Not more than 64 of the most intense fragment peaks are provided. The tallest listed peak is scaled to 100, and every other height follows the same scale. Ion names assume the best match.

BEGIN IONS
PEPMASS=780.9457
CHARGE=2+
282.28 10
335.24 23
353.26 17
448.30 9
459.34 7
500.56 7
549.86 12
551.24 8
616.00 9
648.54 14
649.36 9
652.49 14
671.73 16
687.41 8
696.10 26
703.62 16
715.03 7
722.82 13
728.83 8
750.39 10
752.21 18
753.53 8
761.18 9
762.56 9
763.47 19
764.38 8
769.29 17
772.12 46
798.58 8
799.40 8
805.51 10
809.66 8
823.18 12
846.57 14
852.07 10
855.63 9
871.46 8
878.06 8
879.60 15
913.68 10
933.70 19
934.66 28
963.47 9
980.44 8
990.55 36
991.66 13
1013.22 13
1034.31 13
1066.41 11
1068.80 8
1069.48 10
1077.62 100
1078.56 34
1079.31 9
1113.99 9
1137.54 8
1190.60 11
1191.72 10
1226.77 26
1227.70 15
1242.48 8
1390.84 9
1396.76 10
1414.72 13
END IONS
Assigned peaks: y3 +STK = 335.24; y4 +L = 448.30; y6 +SL = 648.54; y7 +D = 763.47; y9 +GL = 933.70; y10 +G = 990.55; y11 +S = 1077.62; y12 +I = 1190.60; y13++ +L = 652.49; y14 +S = 1390.84; y14++ = 696.10; b9 = 798.58; b10 +D = 913.68; b13 +SLL = 1226.77; b15 +ST = 1414.72; b4-H2O = 353.26; b15-H2O = 1396.76; precursor-H2O++ = 772.12; y7 M+1 = 764.38; y10 M+1 = 991.66; y11 M+1 = 1078.56; y12 M+1 = 1191.72; b13 M+1 = 1227.70
Likeliest peptide: AVSLISGGLDSLLSTK
Probability: 99%
Competing matches: n/a
Chemical formula: C68H121N17O24
Mass error: -0.1 ppm

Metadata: Species listed for the study: Bathymodiolus thermophilus and Bathymodiolus azoricus. The digestion used trypsin. Fragment masses are of low resolution, good to about 0.5 m/z.